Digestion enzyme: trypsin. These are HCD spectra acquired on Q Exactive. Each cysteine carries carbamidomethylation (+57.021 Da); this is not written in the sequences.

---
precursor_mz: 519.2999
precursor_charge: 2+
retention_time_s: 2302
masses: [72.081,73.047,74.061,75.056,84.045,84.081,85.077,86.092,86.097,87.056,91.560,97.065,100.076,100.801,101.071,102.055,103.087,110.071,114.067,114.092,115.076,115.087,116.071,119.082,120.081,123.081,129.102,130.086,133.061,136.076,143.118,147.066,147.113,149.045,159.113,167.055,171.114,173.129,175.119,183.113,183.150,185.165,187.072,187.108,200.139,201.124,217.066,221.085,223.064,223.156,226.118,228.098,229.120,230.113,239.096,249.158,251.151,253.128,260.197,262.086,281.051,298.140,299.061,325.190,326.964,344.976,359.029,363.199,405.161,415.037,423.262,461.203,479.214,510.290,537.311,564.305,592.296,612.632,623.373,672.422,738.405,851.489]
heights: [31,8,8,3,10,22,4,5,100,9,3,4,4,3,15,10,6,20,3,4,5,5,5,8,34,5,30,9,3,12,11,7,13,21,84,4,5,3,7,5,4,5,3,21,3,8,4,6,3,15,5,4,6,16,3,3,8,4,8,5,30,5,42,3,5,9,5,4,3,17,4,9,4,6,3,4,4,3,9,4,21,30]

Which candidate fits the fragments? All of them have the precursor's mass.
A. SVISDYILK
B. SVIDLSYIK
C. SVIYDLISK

B, that is, SVIDLSYIK. In terms of matched b and y ions, the counts are 5 for A, 8 for B and 4 for C.

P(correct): 99%
Fragment annotation:
imm(V)	72.081
imm(K-NH3)	84.081
imm(L/I)	86.097
y1-H2O	129.102
y1-NH3	130.086
imm(Y)	136.076
y1	147.113
a2	159.113
b2	187.108
y2	260.197
y3	423.262
internal DLSY	479.214
y4	510.290
y5	623.373
y6	738.405
y7	851.489